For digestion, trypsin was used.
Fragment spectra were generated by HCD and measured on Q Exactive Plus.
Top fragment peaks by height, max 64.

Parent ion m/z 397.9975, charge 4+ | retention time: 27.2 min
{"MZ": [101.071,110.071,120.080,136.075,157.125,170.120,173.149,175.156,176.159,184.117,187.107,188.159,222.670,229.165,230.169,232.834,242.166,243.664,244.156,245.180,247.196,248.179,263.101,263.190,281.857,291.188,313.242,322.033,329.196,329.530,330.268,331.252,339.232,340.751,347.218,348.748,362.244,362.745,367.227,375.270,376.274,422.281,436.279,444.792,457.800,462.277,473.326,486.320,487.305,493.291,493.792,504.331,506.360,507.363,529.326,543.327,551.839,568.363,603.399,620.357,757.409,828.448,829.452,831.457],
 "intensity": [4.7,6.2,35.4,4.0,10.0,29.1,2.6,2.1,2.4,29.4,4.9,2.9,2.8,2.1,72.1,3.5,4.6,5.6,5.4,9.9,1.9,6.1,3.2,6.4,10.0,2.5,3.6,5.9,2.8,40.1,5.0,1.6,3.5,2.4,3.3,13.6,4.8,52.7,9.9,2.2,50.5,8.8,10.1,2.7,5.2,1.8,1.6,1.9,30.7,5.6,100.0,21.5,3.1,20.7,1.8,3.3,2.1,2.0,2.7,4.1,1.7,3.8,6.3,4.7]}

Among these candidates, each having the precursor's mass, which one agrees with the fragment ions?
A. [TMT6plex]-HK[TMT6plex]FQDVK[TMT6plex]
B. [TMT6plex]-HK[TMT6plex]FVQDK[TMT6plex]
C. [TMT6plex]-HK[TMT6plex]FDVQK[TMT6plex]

C fits best. Per candidate, the matched b and y ions number 7 for A, 7 for B and 12 for C.

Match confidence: almost certain, 99%
What each peak is: Q immonium = 101.071; H immonium = 110.071; F immonium = 120.080; b1^2+ = 184.117; whole tag = 230.169; b2^3+ = 242.166; y2-17^2+ = 244.156; int. FD = 263.101; b3^3+ = 291.188; b4^3+ = 329.530; a1 = 339.232; b2^2+ = 362.745; b1 = 367.227; y1 = 376.274; b3^2+ = 436.279; y2-18 = 486.320; y2-17 = 487.305; b4^2+ = 493.792; y2 = 504.331; b5^2+ = 543.327; y3 = 603.399; int. K[TMT6plex]FD = 620.357